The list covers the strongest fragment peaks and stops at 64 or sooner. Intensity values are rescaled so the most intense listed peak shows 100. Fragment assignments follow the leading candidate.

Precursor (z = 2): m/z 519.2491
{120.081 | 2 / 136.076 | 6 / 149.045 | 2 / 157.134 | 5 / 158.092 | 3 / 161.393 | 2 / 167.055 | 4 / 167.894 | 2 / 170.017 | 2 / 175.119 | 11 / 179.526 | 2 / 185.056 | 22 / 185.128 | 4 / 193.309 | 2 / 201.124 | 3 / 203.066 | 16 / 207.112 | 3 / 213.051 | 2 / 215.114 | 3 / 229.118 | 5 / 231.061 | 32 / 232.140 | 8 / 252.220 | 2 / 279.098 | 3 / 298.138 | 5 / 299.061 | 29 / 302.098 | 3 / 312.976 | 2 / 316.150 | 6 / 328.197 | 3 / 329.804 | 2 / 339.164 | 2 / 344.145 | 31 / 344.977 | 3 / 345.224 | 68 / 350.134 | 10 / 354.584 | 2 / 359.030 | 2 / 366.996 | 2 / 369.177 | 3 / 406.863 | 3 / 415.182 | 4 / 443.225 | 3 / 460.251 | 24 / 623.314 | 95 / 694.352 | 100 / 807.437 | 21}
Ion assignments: y1 +R 175.119 | y2 +G 232.140 | y3 +L 345.224 | y4 +D 460.251 | y5 +Y 623.314 | y6 +A 694.352 | y7 +L 807.437 | b2 +DD 231.061 | b3 +L 344.145 | b4 +A 415.182 | y1-NH3 158.092 | y2-NH3 215.114 | y3-NH3 328.197 | y4-NH3 443.225 | y6-NH3^2 339.164 | b2-H2O 213.051 | a2 203.066 | a3 316.150 | internal-LA-CO 157.134 | internal-LA 185.128 | internal-DL-CO 201.124 | internal-DL 229.118 | internal-YD 279.098 | internal-AYD 350.134 | immonium Y 136.076
Best candidate: DDLAYDLGR (confidence 99%)
Modifications: none; Chemical formula: C44H68N12O17; Error: +1.1 ppm; Bond coverage: 7 of 8; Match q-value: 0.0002; From protein: Adenylyl-sulfate reductase subunit alpha (THSYN_16400, A0A2K8UBE1); Order not shown by the fragments: none

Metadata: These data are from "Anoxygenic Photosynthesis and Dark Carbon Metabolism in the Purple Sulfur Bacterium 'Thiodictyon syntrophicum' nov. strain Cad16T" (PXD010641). The analysed material came from Candidatus Thiodictyon syntrophicum str. Cad16. Purple sulfur bacterium str. Cad16T cultures were incubated in dialysis bags in the Lake Cadagno chemocline for three months. Samples were taken during day (light) and night (dark) to compare the proteome by label-free quantitative proteomics. Recorded for this sample: strain: Cad16T; genome: GCA_002813775.1; material: cells from in situ dialysis bag culture; medium: autotrophic Pfennig's medium II; setting: Lake Cadagno chemocline, in situ. The digest was prepared with trypsin. Fragment spectra were generated by HCD and measured on Q Exactive.